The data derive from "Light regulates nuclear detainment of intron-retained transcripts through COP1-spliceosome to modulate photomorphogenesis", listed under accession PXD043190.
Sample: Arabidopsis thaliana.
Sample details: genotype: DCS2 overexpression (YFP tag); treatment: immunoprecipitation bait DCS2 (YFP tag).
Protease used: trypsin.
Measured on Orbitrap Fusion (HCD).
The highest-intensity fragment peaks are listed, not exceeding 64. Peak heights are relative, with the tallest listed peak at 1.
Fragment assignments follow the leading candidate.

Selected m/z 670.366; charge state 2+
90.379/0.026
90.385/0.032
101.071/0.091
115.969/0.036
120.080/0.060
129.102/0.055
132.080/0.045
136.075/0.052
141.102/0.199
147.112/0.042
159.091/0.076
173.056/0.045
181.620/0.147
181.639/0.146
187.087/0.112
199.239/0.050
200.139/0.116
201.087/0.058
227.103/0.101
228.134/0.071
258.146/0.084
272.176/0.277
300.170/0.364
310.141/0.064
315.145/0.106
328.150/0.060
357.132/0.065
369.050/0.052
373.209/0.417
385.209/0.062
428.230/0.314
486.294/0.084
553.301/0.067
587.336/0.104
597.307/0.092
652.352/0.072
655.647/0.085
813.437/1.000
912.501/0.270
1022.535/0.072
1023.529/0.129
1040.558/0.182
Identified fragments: [(147.112, "y1 +K"), (373.209, "y3 +PE"), (486.294, "y4 +L"), (587.336, "y5 +T"), (813.437, "y7 +PE"), (912.501, "y8 +V"), (1040.558, "y9 +Q"), (300.170, "b2 +LW"), (428.230, "b3 +Q"), (129.102, "y1-H2O"), (258.146, "y2-H2O"), (1022.535, "y9-H2O"), (1023.529, "y9-NH3"), (272.176, "a2"), (200.139, "QV-CO internal"), (227.103, "PE internal"), (228.134, "QV internal"), (310.141, "PET-H2O internal"), (315.145, "WQ internal"), (328.150, "PET internal"), (101.071, "immonium Q"), (159.091, "immonium W")]
Peptide call: LWQVPETLPEK (99%)
Modifications: none | Formula: C63H98N14O18 | Theoretical neutral mass: 1338.7184 Da | Species: Arabidopsis thaliana | Neutral mass: 1338.717 Da | Order taken from the database: L1-W2, P5-E6, P9-E10